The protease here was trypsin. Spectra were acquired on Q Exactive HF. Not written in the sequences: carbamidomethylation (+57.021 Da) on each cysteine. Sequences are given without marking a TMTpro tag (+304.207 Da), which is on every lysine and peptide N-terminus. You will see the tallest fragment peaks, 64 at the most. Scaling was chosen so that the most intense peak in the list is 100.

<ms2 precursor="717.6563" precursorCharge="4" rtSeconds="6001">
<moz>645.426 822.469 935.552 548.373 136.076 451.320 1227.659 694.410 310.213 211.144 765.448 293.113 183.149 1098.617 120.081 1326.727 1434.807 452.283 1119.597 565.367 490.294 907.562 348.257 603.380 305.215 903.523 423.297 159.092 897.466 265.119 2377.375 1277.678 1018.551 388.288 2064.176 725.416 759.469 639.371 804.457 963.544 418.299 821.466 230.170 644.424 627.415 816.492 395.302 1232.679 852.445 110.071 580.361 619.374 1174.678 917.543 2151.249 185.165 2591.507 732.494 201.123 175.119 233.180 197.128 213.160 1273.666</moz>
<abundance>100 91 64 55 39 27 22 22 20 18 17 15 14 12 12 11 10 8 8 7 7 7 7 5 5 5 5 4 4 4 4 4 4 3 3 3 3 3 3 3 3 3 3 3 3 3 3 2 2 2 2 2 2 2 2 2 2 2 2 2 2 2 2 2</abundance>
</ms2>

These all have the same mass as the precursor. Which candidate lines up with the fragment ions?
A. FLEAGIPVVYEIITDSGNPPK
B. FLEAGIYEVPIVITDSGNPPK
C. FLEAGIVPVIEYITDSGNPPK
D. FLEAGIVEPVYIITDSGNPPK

B (FLEAGIYEVPIVITDSGNPPK).

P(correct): 0.99
Peak assignments: 451.320 (y1); 548.373 (y2); 645.426 (y3); 759.469 (y4); 816.492 (y5); 903.523 (y6); 1018.551 (y7); 1119.597 (y8); 1232.679 (y9); 452.283 (b1); 565.367 (b2); 694.410 (b3); 765.448 (b4); 822.469 (b5); 935.552 (b6); 1098.617 (b7); 1227.659 (b8); 1326.727 (b9); 627.415 (y3-H2O); 804.457 (b5-H2O); 917.543 (b6-H2O); 907.562 (a6); 183.149 (int PI-CO); 185.165 (int IV-CO); 197.128 (int VP); 211.144 (int PI); 213.160 (int IV); 265.119 (int YE-CO); 293.113 (int YE); 310.213 (int VPI); 423.297 (int PIVI); 639.371 (int PIVITD); 120.081 (immonium F); 136.076 (immonium Y); 305.215 (cleaved tag)